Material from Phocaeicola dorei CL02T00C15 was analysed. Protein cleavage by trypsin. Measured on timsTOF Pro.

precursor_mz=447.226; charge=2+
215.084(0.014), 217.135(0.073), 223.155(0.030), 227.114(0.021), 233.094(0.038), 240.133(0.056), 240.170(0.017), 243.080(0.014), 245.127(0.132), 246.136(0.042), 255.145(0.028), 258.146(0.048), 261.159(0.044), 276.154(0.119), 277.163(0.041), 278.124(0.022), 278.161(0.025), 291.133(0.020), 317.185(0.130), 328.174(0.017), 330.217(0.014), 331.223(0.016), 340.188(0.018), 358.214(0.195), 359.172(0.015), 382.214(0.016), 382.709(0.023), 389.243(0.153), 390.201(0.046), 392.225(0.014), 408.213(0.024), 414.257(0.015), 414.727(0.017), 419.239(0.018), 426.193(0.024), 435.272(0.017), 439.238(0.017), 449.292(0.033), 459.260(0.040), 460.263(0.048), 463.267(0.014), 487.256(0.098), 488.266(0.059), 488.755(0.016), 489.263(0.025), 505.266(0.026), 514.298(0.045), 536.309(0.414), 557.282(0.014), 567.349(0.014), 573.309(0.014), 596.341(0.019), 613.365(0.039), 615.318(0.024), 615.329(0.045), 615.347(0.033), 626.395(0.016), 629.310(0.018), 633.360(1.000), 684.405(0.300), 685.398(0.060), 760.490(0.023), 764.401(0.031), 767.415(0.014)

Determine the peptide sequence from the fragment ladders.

With m/z 447.226 and charge 2+, the precursor has a neutral mass of 892.437 Da.

y series | from C-terminus | start H2O + H+ (19.018):
y2 276.154: +257.136 = a gap that could be A + W, or E + K, or R + T
y3 389.243: +113.089 = L/I
y4 536.309: +147.066 = F
y5 633.360: +97.051 = P
y6 764.401: +131.041 = M
Remainder from the last y ion to MH+: 129.04 = E

These singly charged ions give only part of the sequence: EMPFL<gap 257.136>. Any L could be I.

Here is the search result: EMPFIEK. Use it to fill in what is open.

Gap 257.136 -> EK (257.138)
Whole peptide: calculated 892.436 Da, measured 892.437.

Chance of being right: 99%
Explained peaks: 217.14 [int(PF-CO)], 233.09 [a2], 243.08 [b2-H2O], 245.13 [int(PF)], 258.15 [y2-H2O], 261.16 [int(FI)], 276.15 [y2], 317.19 [y5++], 358.21 [int(PFI)], 382.71 [y6++], 389.24 [y3], 390.20 [int(FIE)], 487.26 [int(PFIE)], 536.31 [y4], 615.35 [y5-H2O], 633.36 [y5], 764.40 [y6]